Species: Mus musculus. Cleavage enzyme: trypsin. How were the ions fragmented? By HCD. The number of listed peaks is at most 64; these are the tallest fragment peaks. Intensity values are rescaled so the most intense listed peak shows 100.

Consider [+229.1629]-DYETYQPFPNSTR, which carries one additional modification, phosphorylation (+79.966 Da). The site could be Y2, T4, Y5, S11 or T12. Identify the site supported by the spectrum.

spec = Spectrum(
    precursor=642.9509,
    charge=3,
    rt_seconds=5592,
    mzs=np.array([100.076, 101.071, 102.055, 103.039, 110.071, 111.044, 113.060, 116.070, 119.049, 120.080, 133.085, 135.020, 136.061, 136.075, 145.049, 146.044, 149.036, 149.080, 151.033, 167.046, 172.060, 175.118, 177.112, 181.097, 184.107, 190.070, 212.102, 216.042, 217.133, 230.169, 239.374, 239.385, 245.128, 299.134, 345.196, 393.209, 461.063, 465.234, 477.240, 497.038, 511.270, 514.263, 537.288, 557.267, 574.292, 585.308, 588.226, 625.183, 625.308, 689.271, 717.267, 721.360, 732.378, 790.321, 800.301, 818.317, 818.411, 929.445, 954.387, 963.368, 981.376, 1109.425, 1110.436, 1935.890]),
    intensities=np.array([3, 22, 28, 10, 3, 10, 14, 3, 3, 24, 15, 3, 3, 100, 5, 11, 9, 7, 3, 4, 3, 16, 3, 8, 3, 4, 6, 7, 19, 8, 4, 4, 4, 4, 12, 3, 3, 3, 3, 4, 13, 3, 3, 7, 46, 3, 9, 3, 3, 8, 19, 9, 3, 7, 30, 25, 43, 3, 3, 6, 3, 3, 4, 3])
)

The modification sits at Y2, so the peptide is [+229.1629]-DY[+79.9663]ETYQPFPNSTR. For b2 at 588.226 and b3 at 717.267, Y2 gives a match and placement on T4 gives none. There is a fit between b2 at 588.226, b3 at 717.267 and b4 at 818.317 and Y2, and none between b2 at 588.226, b3 at 717.267 and b4 at 818.317 and Y5. The ions y5 at 574.292, b4 at 818.317 and y7 at 818.411 fit Y2 and not S11.

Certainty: 0.99
Identified fragments:
imm. Y: 136.075
y5: 574.292
y7: 818.411
b4-H2O: 800.301
imm. E: 102.055
b4: 818.317
imm. F: 120.080
imm. Q: 101.071
int(PF-CO): 217.133
b3: 717.267
y1: 175.118
b1: 345.196
b2: 588.226
y6: 721.360
cleaved tag: 230.169
a3: 689.271
y5-NH3: 557.267
a4: 790.321
imm. Y(ph): 216.042
int(PN): 212.102
b5-H2O: 963.368
int(PF): 245.128
b6 M+1: 1110.436
int(PNS): 299.134
b6: 1109.425
b5: 981.376
int(PN-CO): 184.107
y8-NH3: 929.445
y4: 477.240